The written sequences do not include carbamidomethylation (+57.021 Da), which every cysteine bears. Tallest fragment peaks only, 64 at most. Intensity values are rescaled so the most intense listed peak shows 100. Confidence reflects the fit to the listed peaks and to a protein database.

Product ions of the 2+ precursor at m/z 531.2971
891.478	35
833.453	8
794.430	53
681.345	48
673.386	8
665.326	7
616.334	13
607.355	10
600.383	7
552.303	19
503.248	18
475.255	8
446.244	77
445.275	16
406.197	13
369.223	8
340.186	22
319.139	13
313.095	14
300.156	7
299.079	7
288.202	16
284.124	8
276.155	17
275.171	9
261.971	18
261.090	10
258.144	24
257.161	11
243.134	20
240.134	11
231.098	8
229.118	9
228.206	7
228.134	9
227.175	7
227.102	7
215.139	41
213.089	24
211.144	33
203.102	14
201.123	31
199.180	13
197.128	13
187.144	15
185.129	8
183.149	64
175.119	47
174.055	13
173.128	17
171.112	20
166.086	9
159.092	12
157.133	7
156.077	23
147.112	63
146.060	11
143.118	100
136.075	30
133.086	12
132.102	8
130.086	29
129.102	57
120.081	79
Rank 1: GIPLEYLEK
Match confidence: high
PTMs: none
Formula: C50H80N10O15
Mass error: -0.8 ppm
Share of listed intensity explained: 46%
Bond coverage: 6 of 8
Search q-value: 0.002
Organism: Homo sapiens
Observed mass: 1060.580 Da
Residues the ladder does not order: G1-I2, Y6-L7
Matched peaks: 147.112 = y(1), 276.155 = y(2), 552.303 = y(4), 681.345 = y(5), 794.430 = y(6), 891.478 = y(7), 446.244 = y(7)^2, 171.112 = b(2), 129.102 = y(1)-H2O, 130.086 = y(1)-NH3, 258.144 = y(2)-H2O, 143.118 = a(2), 340.186 = PLE internal, 406.197 = LEY internal, 503.248 = PLEY internal, 616.334 = PLEYL internal, 136.075 = imm Y

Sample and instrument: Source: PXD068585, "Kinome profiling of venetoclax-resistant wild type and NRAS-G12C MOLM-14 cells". Species: Homo sapiens. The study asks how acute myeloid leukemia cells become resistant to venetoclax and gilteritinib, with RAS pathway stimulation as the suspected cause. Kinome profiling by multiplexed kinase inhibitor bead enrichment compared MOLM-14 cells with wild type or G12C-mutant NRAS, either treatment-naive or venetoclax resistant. Sample details: strain: MOLM-14; material: cells; genotype: NRAS G12C; extract: multiplexed kinase inhibitor bead enrichment. Proteins were proteolysed with trypsin. Fragment spectra were generated by HCD and measured on Q Exactive HF.